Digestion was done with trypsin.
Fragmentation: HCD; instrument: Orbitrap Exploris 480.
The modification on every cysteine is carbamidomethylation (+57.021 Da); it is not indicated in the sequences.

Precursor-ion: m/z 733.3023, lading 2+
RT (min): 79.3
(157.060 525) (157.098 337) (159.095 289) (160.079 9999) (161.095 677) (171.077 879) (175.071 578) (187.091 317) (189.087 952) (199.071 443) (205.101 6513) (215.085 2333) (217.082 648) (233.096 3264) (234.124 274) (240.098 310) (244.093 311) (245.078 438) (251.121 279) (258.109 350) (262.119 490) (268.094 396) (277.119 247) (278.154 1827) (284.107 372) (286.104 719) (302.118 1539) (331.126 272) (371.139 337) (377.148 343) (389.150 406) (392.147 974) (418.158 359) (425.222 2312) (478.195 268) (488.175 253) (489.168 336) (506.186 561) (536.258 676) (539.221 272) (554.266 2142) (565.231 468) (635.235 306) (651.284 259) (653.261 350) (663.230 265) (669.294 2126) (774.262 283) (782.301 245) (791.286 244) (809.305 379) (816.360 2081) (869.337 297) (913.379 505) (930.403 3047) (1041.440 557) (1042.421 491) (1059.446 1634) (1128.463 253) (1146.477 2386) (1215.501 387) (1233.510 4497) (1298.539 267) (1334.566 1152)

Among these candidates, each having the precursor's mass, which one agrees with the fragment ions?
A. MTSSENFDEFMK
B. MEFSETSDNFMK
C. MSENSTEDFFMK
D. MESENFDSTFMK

Option A.

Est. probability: 0.99
Ion assignments:
| m/z | ion |
|---|---|
| 205.101 | a2 |
| 1233.510 | y10 |
| 233.096 | b2 |
| 930.403 | y7 |
| 1146.477 | y9 |
| 215.085 | b2-H2O |
| 425.222 | y3 |
| 554.266 | y4 |
| 669.294 | y5 |
| 816.360 | y6 |
| 278.154 | y2 |
| 1059.446 | y8 |
| 302.118 | b3-H2O |
| 1334.566 | y11 |
| 392.147 | internal-FDE |
| 189.087 | internal-TS |
| 171.077 | internal-TS-H2O |
| 536.258 | y4-H2O |
| 217.082 | internal-SE |
| 175.071 | internal-SS |
| 506.186 | internal-ENFD |
| 1041.440 | y8-H2O |
| 157.060 | internal-SS-H2O |
| 913.379 | y7-NH3 |
| 1042.421 | y8-NH3 |
| 262.119 | internal-NF |
| 565.231 | y9-NH3++ |
| 199.071 | internal-SE-H2O |
| 245.078 | internal-DE |
| 389.150 | b4-H2O |
| 1215.501 | y10-H2O |
| 418.158 | internal-SSEN |
| 377.148 | internal-NFD |
| 244.093 | internal-EN |
| 234.124 | internal-NF-CO |
| 331.126 | internal-SEN |
| 478.195 | internal-SENF |
| 651.284 | y5-H2O |
| 1128.463 | y9-H2O |
| 277.119 | internal-EF |